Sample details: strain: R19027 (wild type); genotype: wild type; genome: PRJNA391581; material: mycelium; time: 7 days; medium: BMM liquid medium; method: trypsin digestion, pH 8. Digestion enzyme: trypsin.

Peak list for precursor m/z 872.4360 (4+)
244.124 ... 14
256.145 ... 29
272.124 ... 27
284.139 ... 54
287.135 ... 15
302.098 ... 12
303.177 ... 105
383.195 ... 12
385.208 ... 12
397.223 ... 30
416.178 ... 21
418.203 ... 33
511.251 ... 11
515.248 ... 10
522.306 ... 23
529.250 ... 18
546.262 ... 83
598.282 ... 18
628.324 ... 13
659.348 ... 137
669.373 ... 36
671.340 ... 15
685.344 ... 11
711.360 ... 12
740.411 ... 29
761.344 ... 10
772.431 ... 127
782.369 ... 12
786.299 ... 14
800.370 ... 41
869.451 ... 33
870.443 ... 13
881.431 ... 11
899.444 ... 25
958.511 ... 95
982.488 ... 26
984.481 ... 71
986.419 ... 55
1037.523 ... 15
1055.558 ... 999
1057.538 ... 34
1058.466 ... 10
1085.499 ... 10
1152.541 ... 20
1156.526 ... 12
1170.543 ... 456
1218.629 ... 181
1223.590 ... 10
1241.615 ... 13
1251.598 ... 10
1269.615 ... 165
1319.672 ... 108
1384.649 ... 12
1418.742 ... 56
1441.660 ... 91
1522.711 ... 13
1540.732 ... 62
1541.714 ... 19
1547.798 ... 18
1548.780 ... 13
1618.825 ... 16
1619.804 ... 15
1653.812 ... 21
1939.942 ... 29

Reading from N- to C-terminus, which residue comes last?
Arginine (R).

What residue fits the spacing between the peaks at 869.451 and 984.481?
It works out to 115.030, which fits aspartate (D) (residue mass 115.027).

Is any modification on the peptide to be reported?
Yep: deamidation on N13.

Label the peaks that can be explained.
y3 +GAR: 303.177
y4 +D: 418.203
y5 +Q: 546.262
y6 +L: 659.348
y7 +L: 772.431
y8 +W: 958.511
y9 +P: 1055.558
y10 +Y: 1218.629
y11 +T: 1319.672
y12 +V: 1418.742
y13 +E: 1547.798
y14 +A: 1618.825
b5: 522.306
b6 +F: 669.373
b7 +A: 740.411
b8 +E: 869.451
b9 +D: 984.481
b11 +AD: 1170.543
b12 +V: 1269.615
b13 +N[+0.9840]: 1384.649
b14 +G: 1441.660
b15 +V: 1540.732
b16 +L: 1653.812
b19 +SQA: 1939.942
b11-H2O: 1152.541
b12-H2O: 1251.598
b15-H2O: 1522.711
a12: 1241.615
PW-CO internal: 256.145
VN[+0.9840]G internal: 272.124
PW internal: 284.139
SQA internal: 287.135
DAD internal: 302.098
N[+0.9840]GVL internal: 385.208
PWL internal: 397.223
SQAE internal: 416.178

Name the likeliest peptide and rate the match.
- LASLHFAEDADVN[+0.9840]GVLSQAEVTYPWLLQDGAR 98%